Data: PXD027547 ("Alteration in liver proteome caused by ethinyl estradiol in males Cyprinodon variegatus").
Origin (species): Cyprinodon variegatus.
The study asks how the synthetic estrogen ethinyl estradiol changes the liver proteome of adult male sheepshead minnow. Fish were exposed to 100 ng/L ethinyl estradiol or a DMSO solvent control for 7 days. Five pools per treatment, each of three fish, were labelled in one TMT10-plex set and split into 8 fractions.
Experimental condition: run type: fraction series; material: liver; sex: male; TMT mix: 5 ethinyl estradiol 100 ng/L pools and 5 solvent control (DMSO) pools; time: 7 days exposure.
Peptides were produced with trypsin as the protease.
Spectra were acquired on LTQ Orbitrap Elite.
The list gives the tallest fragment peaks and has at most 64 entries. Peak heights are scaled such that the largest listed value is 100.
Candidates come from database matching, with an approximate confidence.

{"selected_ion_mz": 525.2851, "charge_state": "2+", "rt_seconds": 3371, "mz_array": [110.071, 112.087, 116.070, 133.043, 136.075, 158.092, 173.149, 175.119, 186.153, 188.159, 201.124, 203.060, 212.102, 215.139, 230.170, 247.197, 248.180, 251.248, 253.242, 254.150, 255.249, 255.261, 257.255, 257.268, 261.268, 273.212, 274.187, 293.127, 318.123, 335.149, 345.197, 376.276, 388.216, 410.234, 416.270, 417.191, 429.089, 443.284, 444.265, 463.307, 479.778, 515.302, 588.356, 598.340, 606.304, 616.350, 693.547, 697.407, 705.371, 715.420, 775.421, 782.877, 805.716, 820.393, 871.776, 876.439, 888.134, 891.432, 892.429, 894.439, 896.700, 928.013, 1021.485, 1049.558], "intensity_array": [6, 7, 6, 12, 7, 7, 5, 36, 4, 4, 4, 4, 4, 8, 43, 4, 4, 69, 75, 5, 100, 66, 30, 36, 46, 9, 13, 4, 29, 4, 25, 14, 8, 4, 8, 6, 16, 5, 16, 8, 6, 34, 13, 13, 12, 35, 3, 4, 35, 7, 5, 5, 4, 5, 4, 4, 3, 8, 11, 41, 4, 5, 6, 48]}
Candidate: [TMT6plex]-DVATVC[Carbamidomethyl]R, 98%
Formula: C40[13C]4H77N12[15N]O14S
Theoretical neutral mass: 1048.5538 Da
Precursor mass error: +1.7 ppm
Intensity explained: 37%
Backbone bonds with an ion: 6 of 6
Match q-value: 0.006
From protein: Methionine adenosyltransferase 2 subunit beta (A0A3Q2D0W7)
Species: Cyprinodon variegatus
Order not fixed by the main ion series: none
Assignments:
mz,ion
112.087,imm. R-NH3
133.043,imm. C(cam)
158.092,y_1-NH3
175.119,y_1
230.170,tag ion
318.123,y_2-NH3
335.149,y_2
345.197,b_1
416.270,a_2
417.191,y_3-NH3
444.265,b_2
515.302,b_3
588.356,a_4
598.340,b_4-H2O
606.304,y_5
616.350,b_4
697.407,b_5-H2O
705.371,y_6
715.420,b_5
1049.558,precursor